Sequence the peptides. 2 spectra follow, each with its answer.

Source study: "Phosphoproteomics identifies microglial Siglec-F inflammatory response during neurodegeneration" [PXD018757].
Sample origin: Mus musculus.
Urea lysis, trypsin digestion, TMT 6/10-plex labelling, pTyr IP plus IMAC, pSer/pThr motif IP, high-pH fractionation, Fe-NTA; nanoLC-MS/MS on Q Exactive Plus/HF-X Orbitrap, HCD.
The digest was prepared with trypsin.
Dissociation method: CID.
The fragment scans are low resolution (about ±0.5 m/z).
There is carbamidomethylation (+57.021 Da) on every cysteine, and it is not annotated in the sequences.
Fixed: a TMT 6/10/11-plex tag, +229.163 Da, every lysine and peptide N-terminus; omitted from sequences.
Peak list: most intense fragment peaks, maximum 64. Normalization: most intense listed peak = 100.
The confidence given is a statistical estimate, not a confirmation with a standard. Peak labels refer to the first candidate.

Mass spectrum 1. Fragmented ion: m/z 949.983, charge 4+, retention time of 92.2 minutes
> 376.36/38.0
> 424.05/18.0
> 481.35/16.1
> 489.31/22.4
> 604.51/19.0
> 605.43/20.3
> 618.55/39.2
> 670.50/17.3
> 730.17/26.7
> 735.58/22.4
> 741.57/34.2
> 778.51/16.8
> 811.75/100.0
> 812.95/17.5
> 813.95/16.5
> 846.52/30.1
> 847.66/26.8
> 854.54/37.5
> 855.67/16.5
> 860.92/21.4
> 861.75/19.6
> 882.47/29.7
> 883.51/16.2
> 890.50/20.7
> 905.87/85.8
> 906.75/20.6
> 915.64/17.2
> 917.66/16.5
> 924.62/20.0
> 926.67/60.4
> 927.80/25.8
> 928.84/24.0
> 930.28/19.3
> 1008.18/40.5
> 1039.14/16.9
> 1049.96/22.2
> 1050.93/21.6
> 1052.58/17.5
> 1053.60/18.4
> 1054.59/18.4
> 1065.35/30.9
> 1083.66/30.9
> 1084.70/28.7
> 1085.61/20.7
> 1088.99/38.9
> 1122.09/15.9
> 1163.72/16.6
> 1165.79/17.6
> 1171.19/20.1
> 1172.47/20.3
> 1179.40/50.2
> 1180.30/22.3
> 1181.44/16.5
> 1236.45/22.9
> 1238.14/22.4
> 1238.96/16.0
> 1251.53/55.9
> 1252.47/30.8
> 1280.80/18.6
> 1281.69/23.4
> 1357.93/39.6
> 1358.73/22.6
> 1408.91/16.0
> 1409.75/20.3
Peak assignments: y1+ (376.36), y10++ (730.17), y11++ (811.75), y12++ (860.92), y13++ (926.67), y14++ (1008.18), y15++ (1065.35), y17++ (1179.40), y20++ (1357.93), y20+++ (905.87), b4+ (670.50), b5+ (741.57), b6+ (854.54), b8+ (1083.66), b16++ (1039.14), b17++ (1088.99), b9-NH3+ (1163.72), b6+ iso1 (855.67)
What it could be: {"VEIVAINDPFIDLNYMVYM[+15.9949]FQYDSTHGK": "85%"}
Backbone bonds with an ion: 12 of 27
Measured neutral mass: 3795.903 Da

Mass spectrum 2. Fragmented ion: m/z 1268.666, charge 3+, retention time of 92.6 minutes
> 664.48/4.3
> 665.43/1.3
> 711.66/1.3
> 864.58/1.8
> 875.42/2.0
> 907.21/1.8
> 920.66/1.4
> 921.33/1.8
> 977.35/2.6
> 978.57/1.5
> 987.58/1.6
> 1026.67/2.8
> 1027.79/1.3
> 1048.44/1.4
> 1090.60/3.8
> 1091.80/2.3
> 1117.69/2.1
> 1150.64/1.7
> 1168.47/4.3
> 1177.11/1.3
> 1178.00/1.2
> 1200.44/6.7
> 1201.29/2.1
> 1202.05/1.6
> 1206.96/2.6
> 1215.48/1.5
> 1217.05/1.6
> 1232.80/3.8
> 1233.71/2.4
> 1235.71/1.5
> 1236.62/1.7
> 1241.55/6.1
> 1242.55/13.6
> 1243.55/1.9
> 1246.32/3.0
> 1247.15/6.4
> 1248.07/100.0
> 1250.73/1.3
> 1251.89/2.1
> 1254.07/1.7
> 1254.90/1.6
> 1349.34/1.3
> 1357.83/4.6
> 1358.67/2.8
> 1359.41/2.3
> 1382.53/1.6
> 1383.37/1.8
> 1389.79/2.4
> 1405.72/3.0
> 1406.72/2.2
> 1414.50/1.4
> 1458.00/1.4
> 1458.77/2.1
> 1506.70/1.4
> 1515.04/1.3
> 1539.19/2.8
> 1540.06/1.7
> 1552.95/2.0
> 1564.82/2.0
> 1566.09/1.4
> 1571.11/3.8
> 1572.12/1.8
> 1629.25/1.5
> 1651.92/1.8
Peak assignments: y9+ (1090.60), y18++ (1200.44), y25++ (1571.11), b4+ (664.48), b7+ (977.35), b11+ (1405.72), b20++ (1357.83), b4+ iso1 (665.43), y9+ iso1 (1091.80), b11+ iso1 (1406.72)
What it could be: {"TAFDEAIAELDTLNEESYKDSTLIM[+15.9949]QLLR": "90%"}
Backbone bonds with an ion: 4 of 28
Protein: 14-3-3 protein beta/alpha (Ywhab, Q9CQV8)
Organism: Mus musculus
Measured neutral mass: 3802.976 Da